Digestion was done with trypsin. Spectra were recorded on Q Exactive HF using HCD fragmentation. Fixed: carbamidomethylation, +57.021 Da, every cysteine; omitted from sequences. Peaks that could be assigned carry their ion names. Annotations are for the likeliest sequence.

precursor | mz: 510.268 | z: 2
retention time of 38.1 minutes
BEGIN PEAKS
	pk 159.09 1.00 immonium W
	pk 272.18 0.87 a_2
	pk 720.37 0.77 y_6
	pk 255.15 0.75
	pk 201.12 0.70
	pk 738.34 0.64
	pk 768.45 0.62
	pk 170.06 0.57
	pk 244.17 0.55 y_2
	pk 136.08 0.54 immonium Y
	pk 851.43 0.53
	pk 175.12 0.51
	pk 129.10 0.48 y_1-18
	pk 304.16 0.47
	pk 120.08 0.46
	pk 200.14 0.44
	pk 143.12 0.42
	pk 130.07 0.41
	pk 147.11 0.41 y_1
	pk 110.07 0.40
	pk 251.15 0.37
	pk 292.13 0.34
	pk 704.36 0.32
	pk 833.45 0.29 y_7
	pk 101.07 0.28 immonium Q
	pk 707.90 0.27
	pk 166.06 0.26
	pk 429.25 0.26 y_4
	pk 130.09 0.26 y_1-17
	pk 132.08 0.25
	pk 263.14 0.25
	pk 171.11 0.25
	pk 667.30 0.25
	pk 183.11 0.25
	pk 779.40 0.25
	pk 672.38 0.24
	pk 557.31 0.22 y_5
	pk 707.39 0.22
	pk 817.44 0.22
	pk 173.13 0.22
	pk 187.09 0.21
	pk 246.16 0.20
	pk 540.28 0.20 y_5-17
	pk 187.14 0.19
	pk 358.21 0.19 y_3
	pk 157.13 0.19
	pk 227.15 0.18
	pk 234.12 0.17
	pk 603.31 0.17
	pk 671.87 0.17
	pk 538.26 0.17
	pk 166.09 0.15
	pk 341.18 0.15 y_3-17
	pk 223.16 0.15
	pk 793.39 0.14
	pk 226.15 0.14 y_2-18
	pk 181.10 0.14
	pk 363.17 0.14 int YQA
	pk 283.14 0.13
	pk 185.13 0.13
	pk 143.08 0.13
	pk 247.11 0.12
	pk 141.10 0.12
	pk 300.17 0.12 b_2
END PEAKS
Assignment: WLYQANPK [very high]
Chemical formula: C49H70N12O12; Share of listed intensity explained: 33%; Neutral mass: 1018.521 Da; Order not shown by the fragments: none